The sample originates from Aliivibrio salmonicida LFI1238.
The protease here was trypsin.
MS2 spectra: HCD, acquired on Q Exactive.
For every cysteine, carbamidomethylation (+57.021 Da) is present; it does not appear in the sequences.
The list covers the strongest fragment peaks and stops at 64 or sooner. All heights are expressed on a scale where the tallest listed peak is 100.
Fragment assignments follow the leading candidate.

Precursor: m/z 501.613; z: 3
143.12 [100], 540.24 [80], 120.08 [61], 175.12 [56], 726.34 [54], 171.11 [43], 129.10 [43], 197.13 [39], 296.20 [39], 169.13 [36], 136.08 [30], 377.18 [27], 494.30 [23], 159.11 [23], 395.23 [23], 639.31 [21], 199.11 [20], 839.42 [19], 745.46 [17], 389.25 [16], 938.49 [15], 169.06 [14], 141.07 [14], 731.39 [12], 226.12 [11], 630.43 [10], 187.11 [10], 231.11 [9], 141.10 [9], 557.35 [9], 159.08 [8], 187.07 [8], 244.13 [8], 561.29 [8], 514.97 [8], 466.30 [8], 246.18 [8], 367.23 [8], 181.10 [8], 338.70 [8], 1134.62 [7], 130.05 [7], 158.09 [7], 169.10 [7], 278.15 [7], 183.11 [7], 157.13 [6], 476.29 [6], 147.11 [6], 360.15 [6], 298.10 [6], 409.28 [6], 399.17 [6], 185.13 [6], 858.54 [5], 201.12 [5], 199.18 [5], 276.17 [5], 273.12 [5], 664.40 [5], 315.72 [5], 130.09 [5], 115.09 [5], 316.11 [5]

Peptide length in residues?
Length: 14 residues.

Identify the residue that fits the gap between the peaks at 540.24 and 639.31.
Gap: 99.07 | Match: valine (V) | Residue mass: 99.07

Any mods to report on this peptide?
None to report.

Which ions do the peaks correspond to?
136.08 immonium Y; 143.12 a2; 158.09 y1-NH3; 159.11 internal SV-CO; 169.10 internal SV-H2O; 169.13 internal PV-CO; 171.11 b2; 175.12 y1; 181.10 internal PT-H2O; 183.11 internal IS-H2O; 187.11 internal SV; 197.13 internal PV; 199.11 internal PT; 201.12 internal IS; 273.12 y2-NH3; 296.20 internal PVV; 360.15 y3-NH3; 377.18 y3; 395.23 internal PTPV; 409.28 internal PVVI; 494.30 internal PTPVV; 540.24 y4; 639.31 y5; 664.40 b7; 726.34 y6; 839.42 y7; 938.49 y8; 1134.62 y10

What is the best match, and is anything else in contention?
{"GLPTPVVISVYSDR": 0.99}

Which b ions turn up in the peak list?
b2 and b7.

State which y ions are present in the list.
y1, y3, y4, y5, y6, y7, y8 and y10.

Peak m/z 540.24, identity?
It is y4 at m/z 540.24: the last 4 residues (YSDR), charge 1+.